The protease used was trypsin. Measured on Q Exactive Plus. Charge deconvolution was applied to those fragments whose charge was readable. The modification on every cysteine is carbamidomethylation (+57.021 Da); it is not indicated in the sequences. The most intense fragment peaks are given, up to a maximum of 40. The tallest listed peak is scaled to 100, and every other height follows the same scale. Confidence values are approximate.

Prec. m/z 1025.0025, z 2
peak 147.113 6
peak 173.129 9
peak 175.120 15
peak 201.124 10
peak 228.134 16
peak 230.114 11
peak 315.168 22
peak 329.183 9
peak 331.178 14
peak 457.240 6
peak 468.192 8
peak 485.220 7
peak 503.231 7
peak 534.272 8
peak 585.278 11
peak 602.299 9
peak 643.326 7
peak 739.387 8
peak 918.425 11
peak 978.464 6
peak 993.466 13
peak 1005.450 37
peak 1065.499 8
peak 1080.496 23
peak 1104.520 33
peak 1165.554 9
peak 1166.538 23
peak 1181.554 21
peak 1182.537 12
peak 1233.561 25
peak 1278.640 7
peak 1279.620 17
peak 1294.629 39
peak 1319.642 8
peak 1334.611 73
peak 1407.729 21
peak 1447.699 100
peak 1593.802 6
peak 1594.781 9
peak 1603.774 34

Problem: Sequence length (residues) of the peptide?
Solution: It contains 18 residues.

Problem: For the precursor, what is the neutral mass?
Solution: (m/z − 1.00728) × 2 = 2047.990 Da.

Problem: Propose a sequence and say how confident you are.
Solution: SLNMGVLTEVSNEEELER
P(correct): 90%

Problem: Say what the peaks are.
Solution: a(2)+ = 173.129, y(1)+ = 175.120, b(2)+ = 201.124, internal LN = 228.134, b(3)+ = 315.168, b(5)-H2O+ = 485.220, b(5)+ = 503.231, b(6)-NH3+ = 585.278, b(6)+ = 602.299, y(7)+ = 918.425, y(8)+ = 1005.450, y(9)+ = 1104.520, y(10)+ = 1233.561, y(11)+ = 1334.611, y(12)+ = 1447.699, y(14)+ = 1603.774

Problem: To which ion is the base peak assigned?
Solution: m/z: 1447.699 | Ion: y(12)+ | Description: the last 12 residues (LTEVSNEEELER), charge 1+

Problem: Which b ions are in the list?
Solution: b2, b3, b5 and b6.

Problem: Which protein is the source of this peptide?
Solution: Multifunctional fusion protein (trpC, A0A0M7HYN1), residues 155 to 172; number of other genes with the same peptide: 2.